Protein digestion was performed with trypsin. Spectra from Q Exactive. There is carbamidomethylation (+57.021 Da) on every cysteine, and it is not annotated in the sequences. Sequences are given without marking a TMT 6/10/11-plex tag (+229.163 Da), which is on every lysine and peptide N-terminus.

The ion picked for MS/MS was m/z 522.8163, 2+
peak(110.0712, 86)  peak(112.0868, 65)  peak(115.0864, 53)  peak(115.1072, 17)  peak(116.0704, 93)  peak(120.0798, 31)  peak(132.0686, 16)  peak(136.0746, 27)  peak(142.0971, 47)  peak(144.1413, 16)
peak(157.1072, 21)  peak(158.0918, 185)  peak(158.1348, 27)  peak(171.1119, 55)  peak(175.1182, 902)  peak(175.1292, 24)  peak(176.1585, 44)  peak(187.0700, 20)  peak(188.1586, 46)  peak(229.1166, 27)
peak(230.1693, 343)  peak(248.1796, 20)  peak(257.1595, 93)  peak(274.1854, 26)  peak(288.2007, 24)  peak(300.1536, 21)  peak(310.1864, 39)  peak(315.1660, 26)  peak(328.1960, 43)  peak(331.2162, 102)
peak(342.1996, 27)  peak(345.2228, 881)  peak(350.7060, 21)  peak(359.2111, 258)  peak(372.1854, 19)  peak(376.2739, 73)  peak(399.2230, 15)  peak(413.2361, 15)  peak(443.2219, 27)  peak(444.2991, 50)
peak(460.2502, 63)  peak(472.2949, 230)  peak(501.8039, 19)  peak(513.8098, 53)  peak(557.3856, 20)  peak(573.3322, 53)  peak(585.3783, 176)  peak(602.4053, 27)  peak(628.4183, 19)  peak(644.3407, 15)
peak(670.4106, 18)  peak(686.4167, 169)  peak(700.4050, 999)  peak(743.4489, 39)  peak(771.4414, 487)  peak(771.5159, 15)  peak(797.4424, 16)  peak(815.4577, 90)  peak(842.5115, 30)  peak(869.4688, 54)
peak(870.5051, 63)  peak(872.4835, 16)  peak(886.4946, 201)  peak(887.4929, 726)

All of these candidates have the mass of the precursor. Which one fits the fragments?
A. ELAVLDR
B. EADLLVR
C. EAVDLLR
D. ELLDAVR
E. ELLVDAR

The answer is D, ELLDAVR.

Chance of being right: 0.99
Labelled peaks: 112.09 Imm-R-17, 157.11 y1-18, 158.09 y1-17, 171.11 int. AV, 175.12 y1, 187.07 int. DA, 229.12 int. LD, 230.17 cleaved tag, 257.16 y2-17, 274.19 y2, 300.15 int. LDA, 328.20 y3-17, 331.22 a1, 342.20 int. LLD, 345.22 y3, 359.21 b1, 399.22 int. LDAV, 413.24 int. LLDA, 443.22 y4-17, 444.30 a2, 460.25 y4, 472.29 b2, 513.81 precursor-18(2+), 557.39 a3, 573.33 y5, 585.38 b3, 686.42 y6, 700.41 b4, 743.45 a5, 771.44 b5, 842.51 a6, 870.51 b6